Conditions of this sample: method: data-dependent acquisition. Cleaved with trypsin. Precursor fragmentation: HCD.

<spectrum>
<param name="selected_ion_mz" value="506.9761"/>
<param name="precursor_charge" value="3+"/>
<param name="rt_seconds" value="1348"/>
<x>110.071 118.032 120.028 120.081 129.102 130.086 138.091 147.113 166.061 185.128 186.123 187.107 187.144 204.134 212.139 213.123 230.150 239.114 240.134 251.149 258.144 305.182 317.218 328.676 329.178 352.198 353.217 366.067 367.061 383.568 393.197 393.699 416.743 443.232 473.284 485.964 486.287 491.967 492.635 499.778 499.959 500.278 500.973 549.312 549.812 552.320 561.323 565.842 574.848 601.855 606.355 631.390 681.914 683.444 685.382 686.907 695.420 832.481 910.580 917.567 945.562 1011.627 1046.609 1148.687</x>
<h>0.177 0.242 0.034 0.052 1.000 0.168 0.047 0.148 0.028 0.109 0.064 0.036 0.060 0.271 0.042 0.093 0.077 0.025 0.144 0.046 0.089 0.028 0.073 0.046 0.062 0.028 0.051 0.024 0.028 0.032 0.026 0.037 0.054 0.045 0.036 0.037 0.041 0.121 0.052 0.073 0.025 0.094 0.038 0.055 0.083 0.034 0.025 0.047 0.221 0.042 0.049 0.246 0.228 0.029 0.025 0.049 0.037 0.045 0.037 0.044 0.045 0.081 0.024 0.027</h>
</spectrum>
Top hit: (+57.02)-VTIHTARPGIVIGK (85%) / none of these (15%)
PTMs: carbamidomethylation on the N-terminus | Mass error: +1.5 ppm | Explained intensity: 64% | Bonds covered: 10 of 13 | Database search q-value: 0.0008 | Observed mass: 1517.906 Da | Order not shown by the fragments: A6-R7, P8-I10
Ion assignments: 110.07: imm. H, 129.10: a1, 130.09: y1-17, 147.11: y1, 186.12: y2-18, 187.11: y2-17, 204.13: y2, 230.15: a2, 239.11: internal-HT, 240.13: b2-18, 251.15: internal-IH, 258.14: b2, 317.22: y3, 352.20: internal-TIH, 353.22: b3-18, 383.57: y11^3+, 500.97: prec-18^3+, 552.32: b10^2+, 565.84: y11-18^2+, 574.85: y11^2+, 601.86: b11^2+, 631.39: y12^2+, 681.91: y13^2+, 683.44: y7, 686.91: b13^2+, 910.58: y9, 1011.63: y10, 1148.69: y11